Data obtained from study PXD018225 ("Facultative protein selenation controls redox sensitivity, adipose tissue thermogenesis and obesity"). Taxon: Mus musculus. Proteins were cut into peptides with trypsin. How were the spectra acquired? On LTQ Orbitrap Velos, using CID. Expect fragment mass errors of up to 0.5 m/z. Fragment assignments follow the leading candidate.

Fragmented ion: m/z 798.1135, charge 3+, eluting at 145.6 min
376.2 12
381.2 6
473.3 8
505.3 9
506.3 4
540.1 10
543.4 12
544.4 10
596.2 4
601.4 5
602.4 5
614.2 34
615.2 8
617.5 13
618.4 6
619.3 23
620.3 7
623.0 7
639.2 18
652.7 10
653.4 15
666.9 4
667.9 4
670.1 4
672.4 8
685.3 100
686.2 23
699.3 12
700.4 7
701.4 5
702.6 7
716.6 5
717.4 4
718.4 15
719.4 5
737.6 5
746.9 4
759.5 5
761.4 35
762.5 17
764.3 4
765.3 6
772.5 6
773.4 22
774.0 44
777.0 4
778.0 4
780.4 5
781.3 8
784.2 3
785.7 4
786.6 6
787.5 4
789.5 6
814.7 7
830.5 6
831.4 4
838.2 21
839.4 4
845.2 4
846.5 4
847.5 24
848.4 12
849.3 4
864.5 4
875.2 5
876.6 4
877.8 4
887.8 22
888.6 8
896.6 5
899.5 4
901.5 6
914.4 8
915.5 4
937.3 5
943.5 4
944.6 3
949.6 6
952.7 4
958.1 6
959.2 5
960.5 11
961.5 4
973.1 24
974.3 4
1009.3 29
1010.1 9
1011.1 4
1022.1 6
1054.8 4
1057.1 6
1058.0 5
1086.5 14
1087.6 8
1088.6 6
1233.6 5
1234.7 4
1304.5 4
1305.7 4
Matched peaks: 376.2: y1 +K(tmt), 505.3: y2 +E, 619.3: y3 +N, 718.4: y4 +V, 847.5: y5 +E, 960.5: y6 +I, 901.5: y14^2, 761.4: b5, 1086.5: b8 +PDI, 1233.6: b9 +F, 617.5: b9^2, 653.4: b10^2 +A, 773.4: b12^2 +QI, 838.2: b13^2 +E, 887.8: b14^2 +V, 1009.3: b16^2 +NE, 943.5: y6-NH3, 506.3: y2 iso1, 620.3: y3 iso1, 719.4: y4 iso1, 762.5: b5 iso1, 848.4: y5 iso1, 961.5: y6 iso1, 1087.6: b8 iso1, 1234.7: b9 iso1
Leading candidate: (tmt)-FVDAVPDIFAQIEVNEK(tmt) (high)
Modified residues: a TMT 6/10/11-plex tag on the N-terminus and a TMT 6/10/11-plex tag on K17
Monoisotopic mass: 2391.3092 Da
Precursor mass error: +4.0 ppm
Matched intensity: 35%
Protein match: Dermatan-sulfate epimerase (Dse, Q8BLI4)
Organism: Mus musculus
Observed mass: 2391.319 Da
Order not shown by the fragments: F1-D3, A4-V5, P6-I8